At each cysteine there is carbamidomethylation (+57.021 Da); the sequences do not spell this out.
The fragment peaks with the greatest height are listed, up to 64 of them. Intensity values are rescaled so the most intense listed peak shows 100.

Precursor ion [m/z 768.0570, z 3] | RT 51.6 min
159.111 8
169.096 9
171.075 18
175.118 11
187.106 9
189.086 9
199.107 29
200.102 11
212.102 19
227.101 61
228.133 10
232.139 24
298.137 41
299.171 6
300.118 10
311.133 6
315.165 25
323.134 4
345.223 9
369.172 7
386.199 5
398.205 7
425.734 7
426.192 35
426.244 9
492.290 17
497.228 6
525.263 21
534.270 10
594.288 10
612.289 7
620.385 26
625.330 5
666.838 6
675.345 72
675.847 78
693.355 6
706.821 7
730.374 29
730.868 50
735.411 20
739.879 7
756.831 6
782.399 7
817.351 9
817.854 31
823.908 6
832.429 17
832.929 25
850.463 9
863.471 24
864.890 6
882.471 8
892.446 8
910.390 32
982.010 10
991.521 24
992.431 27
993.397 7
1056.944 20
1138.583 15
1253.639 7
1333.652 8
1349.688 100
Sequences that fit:
  (+43.01)-APEAQVSVQPNFQQDKFLGR [confident]
Molecular formula: C101H156N30O32
Cleavages seen: 11 of 19
Protein's organism: Homo sapiens
Peak assignments: y1 (175.118), y2 (232.139), y3 (345.223), y4 (492.290), y5 (620.385), y6 (735.411), y7 (863.471), y8 (991.521), y11 (1349.688), y11²⁺ (675.345), y14²⁺ (832.429), b2 (212.102), y11-NH3²⁺ (666.838), y12-H2O²⁺ (730.374), y12-NH3²⁺ (730.868), y14-NH3²⁺ (823.908), b3-H2O (323.134), internal VS-CO (159.111), internal VS-H2O (169.096), internal VS (187.106), internal PE-CO (199.107), internal AQ (200.102), internal PE (227.101), internal QV (228.133), internal PEA (298.137), internal AQV (299.171), internal QVS (315.165), internal AQVS (386.199), internal PEAQV (525.263), y11²⁺ isotope (675.847), y14²⁺ isotope (832.929)

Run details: Taxon: Homo sapiens. Recorded for this sample: material: urine; method: MStern blot, Q Exactive, 75 min gradient, DDA. Precursors were fragmented using HCD.